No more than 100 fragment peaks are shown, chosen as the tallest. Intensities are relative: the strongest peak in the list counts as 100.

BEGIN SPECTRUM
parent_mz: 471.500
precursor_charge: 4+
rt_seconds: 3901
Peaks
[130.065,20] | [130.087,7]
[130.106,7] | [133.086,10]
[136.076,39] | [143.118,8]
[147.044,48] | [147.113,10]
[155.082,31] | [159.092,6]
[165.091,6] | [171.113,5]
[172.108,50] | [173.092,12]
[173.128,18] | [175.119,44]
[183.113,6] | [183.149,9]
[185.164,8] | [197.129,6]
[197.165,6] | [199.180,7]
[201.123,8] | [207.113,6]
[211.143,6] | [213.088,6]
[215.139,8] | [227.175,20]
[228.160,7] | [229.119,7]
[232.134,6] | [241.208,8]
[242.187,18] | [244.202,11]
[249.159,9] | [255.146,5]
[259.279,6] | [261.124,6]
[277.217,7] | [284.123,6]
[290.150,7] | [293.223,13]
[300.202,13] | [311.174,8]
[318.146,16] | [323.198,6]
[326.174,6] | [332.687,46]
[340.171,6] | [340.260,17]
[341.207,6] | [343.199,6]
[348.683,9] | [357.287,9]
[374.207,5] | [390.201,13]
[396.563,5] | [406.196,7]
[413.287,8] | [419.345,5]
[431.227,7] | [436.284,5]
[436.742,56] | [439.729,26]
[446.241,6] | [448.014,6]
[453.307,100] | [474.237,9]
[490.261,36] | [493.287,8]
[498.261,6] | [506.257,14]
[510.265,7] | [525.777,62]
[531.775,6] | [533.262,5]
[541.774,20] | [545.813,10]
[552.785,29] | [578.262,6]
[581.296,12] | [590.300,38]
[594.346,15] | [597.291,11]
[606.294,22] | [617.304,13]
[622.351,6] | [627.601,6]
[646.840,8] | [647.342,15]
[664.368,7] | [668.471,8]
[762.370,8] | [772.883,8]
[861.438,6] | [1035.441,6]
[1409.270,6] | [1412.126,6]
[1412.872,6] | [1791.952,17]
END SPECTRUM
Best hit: no reliable match
Precursor neutral mass: 1881.971 Da

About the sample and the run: The sample material stems from Homo sapiens. The sample: strain: HEK293; material: cell lysate; extract: GFP-Trap affinity pull-down. Protease: trypsin. Precursors were fragmented using HCD; instrument: Q Exactive HF-X.